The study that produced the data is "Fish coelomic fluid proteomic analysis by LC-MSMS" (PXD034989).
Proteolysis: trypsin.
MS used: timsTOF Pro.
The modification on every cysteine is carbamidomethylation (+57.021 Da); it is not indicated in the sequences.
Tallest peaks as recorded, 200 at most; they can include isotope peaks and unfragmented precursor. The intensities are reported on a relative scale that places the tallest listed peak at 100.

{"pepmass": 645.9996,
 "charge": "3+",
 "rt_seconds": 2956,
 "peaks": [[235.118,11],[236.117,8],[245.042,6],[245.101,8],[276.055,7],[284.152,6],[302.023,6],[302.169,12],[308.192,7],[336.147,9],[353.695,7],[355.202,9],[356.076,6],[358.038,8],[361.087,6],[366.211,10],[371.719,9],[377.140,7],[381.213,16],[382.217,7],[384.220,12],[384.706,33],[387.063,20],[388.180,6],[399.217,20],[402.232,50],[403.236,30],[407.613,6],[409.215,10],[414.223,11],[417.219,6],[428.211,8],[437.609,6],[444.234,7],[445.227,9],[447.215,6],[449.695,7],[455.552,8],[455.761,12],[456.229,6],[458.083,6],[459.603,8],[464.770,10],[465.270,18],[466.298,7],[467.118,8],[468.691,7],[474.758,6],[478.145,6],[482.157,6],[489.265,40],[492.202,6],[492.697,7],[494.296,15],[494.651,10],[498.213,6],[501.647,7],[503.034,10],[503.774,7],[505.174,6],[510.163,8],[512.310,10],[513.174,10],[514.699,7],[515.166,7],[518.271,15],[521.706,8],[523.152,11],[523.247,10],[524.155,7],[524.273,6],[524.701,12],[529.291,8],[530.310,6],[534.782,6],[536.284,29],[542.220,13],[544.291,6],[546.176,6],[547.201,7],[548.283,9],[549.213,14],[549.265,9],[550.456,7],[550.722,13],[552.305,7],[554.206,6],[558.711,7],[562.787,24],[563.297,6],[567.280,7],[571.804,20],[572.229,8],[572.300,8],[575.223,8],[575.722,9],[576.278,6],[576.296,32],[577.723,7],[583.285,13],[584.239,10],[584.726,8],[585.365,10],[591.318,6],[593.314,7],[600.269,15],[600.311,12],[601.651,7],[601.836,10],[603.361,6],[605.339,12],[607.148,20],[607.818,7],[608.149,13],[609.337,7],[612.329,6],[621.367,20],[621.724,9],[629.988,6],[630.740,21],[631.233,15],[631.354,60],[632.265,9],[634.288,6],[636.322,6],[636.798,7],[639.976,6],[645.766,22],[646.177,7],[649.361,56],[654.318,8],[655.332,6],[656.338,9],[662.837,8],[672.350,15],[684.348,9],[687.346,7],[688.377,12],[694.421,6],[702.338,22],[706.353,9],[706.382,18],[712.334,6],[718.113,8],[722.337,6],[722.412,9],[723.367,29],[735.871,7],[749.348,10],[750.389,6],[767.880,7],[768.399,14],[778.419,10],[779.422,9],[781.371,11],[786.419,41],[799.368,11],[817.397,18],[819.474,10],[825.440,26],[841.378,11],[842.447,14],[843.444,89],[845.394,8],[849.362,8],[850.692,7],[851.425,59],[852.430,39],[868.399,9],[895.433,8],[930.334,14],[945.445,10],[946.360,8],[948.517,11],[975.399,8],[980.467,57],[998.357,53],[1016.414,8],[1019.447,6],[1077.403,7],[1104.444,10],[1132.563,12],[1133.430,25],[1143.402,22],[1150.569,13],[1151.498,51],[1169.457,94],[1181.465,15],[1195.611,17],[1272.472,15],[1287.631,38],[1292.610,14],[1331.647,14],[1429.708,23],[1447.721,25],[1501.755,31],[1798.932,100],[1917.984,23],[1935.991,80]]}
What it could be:
* HPTVTIHGIEGAFSSPGTK (confidence 0.99)
Modifications: none; Chemical formula: C86H134N24O27; Precursor error: -4.2 ppm
Peaks accounted for: b2 (235.118); int. TVT (302.169); y4-H2O (384.220); b7-H2O^2 (384.706); y4 (402.232); y4 isotope (403.236); int. TIHG (409.215); b4-H2O (417.219); y5 (489.265); int. PTVTI (512.310); b5-H2O (518.271); b5 (536.284); b11-H2O^2 (562.787); y12-NH3^2 (567.280); b11^2 (571.804); b11^2 isotope (572.300); y6 (576.296); y18^3 (600.311); a6 (621.367); b6-H2O (631.354); b6 (649.361); y7 (723.367); b15^2 (767.880); b7-H2O (768.399); b7 (786.419); b8-H2O (825.440); y17-H2O^2 (842.447); b8 (843.444); y9 (851.425); y9 isotope (852.430); b18^2 (895.433); y10 (980.467); y12-H2O (1132.563); y12 (1150.569); b12-H2O (1195.611); y13 (1287.631); b14-H2O (1429.708); b14 (1447.721); y15 (1501.755); y18 (1798.932); parent (1935.991)